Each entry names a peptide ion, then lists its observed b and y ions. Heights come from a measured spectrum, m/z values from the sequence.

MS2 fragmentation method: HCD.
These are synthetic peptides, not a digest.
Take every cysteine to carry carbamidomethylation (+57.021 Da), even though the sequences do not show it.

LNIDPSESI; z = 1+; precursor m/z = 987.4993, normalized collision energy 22
228.134 Th / 4.0 b2+
456.245 Th / 8.0 b4+
532.261 Th / 100.0 y5+
553.298 Th / 3.0 b5+
640.330 Th / 6.0 b6+
647.288 Th / 22.0 y6+
760.372 Th / 8.0 y7+
769.373 Th / 36.0 b7+
856.405 Th / 21.0 b8+
874.415 Th / 2.0 y8+

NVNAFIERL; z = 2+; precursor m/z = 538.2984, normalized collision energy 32
214.119 Th / 22.0 b2+
288.203 Th / 6.0 y2+
328.162 Th / 8.0 b3+
399.199 Th / 4.0 b4+
417.246 Th / 9.0 y3+
530.330 Th / 18.0 y4+
677.398 Th / 31.0 y5+
748.435 Th / 27.0 y6+
862.478 Th / 100.0 y7+

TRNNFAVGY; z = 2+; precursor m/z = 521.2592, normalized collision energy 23
182.081 Th / 27.0 y1+
239.103 Th / 79.0 y2+
317.159 Th / 3.0 b5++
338.171 Th / 15.0 y3+
352.677 Th / 11.0 b6++
402.212 Th / 6.0 b7++
409.208 Th / 3.0 y4+
430.722 Th / 7.0 b8++
486.242 Th / 2.0 b4+
633.310 Th / 8.0 b5+
704.347 Th / 50.0 b6+
803.416 Th / 100.0 b7+
860.437 Th / 30.0 b8+

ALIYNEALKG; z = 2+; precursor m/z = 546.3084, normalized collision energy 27
185.128 Th / 100.0 b2+
204.134 Th / 24.0 y2+
298.213 Th / 29.0 b3+
317.218 Th / 9.0 y3+
388.255 Th / 9.0 y4+
397.706 Th / 2.0 y7++
454.248 Th / 35.0 y8++
461.276 Th / 2.0 b4+
510.790 Th / 4.0 y9++
517.298 Th / 7.0 y5+
631.341 Th / 34.0 y6+
704.361 Th / 6.0 b6+
775.398 Th / 2.0 b7+
794.404 Th / 88.0 y7+
888.483 Th / 1.0 b8+
907.488 Th / 69.0 y8+
1020.572 Th / 2.0 y9+

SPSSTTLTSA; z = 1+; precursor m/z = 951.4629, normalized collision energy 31
185.092 Th / 100.0 b2+
272.124 Th / 84.8 b3+
359.156 Th / 76.3 b4+
561.251 Th / 72.9 b6+
674.336 Th / 55.9 b7+

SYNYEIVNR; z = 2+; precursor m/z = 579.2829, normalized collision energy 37
175.119 Th / 42.0 y1+
251.103 Th / 30.0 b2+
289.162 Th / 18.0 y2+
365.146 Th / 13.0 b3+
388.230 Th / 33.0 y3+
501.314 Th / 72.0 y4+
630.357 Th / 76.0 y5+
793.420 Th / 69.0 y6+
907.463 Th / 100.0 y7+

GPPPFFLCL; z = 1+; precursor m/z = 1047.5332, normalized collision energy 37
155.081 Th / 100.0 b2+
252.134 Th / 28.0 b3+
292.133 Th / 15.0 y2+
349.187 Th / 14.0 b4+
405.217 Th / 2.0 y3+
496.255 Th / 8.0 b5+
643.324 Th / 6.0 b6+
756.408 Th / 4.0 b7+
796.406 Th / 4.0 y6+
893.459 Th / 23.0 y7+

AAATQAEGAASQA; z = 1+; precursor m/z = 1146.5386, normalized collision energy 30
143.081 Th / 10.0 b2+
214.119 Th / 20.0 b3+
218.114 Th / 20.0 y2+
305.146 Th / 28.0 y3+
315.166 Th / 37.0 b4+
376.183 Th / 12.0 y4+
443.225 Th / 73.0 b5+
504.241 Th / 22.0 y6+
514.262 Th / 81.0 b6+
633.284 Th / 17.0 y7+
643.305 Th / 40.0 b7+
700.326 Th / 99.0 b8+
704.321 Th / 12.0 y8+
771.363 Th / 100.0 b9+
832.380 Th / 9.0 y9+
842.400 Th / 46.0 b10+

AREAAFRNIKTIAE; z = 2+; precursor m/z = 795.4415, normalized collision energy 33
148.060 Th / 13.0 y1+
219.098 Th / 24.0 y2+
228.146 Th / 27.0 b2+
357.188 Th / 23.0 b3+
401.720 Th / 10.0 b7++
428.225 Th / 8.0 b4+
433.229 Th / 5.0 y4+
458.741 Th / 18.0 b8++
499.262 Th / 8.0 b5+
515.283 Th / 8.0 b9++
561.324 Th / 15.0 y5+
579.331 Th / 60.0 b10++
646.331 Th / 11.0 b6+
674.408 Th / 5.0 y6+
681.872 Th / 5.0 y12++
686.396 Th / 51.0 b12++
721.915 Th / 100.0 b13++
759.923 Th / 8.0 y13++
788.451 Th / 12.0 y7+
916.475 Th / 5.0 b8+
944.552 Th / 6.0 y8+
1029.559 Th / 23.0 b9+
1091.621 Th / 5.0 y9+
1162.658 Th / 7.0 y10+
1233.695 Th / 19.0 y11+
1362.738 Th / 32.0 y12+

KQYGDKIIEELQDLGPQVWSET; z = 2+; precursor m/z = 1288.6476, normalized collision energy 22
257.161 Th / 3.0 b2+
420.224 Th / 4.0 b3+
522.219 Th / 13.0 y4+
592.273 Th / 25.0 b5+
621.288 Th / 4.0 y5+
720.367 Th / 9.0 b6+
833.452 Th / 11.0 b7+
846.399 Th / 38.0 y7+
903.421 Th / 80.0 y8+
946.536 Th / 25.0 b8+
978.507 Th / 16.0 b17++
1016.505 Th / 48.0 y9+
1028.042 Th / 100.0 b18++
1075.578 Th / 16.0 b9+
1121.081 Th / 76.0 b19++
1131.532 Th / 14.0 y10+
1160.571 Th / 4.0 y20++
1164.597 Th / 30.0 b20++
1204.621 Th / 13.0 b10+
1224.600 Th / 11.0 y21++
1229.118 Th / 67.0 b21++
1259.590 Th / 12.0 y11+
1317.705 Th / 12.0 b11+
1372.674 Th / 6.0 y12+
1445.763 Th / 7.0 b12+
1560.790 Th / 6.0 b13+

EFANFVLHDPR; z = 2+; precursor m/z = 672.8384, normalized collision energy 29
175.119 Th / 6.0 y1+
272.172 Th / 100.0 y2+
277.118 Th / 4.0 b2+
348.155 Th / 2.0 b3+
387.199 Th / 2.0 y3+
462.198 Th / 1.0 b4+
524.258 Th / 4.0 y4+
534.783 Th / 1.0 y9++
609.267 Th / 3.0 b5+
637.342 Th / 7.0 y5+
708.335 Th / 2.0 b6+
736.410 Th / 8.0 y6+
821.419 Th / 1.0 b7+
883.478 Th / 5.0 y7+
958.478 Th / 2.0 b8+
997.521 Th / 4.0 y8+
1068.558 Th / 4.0 y9+
1073.505 Th / 23.0 b9+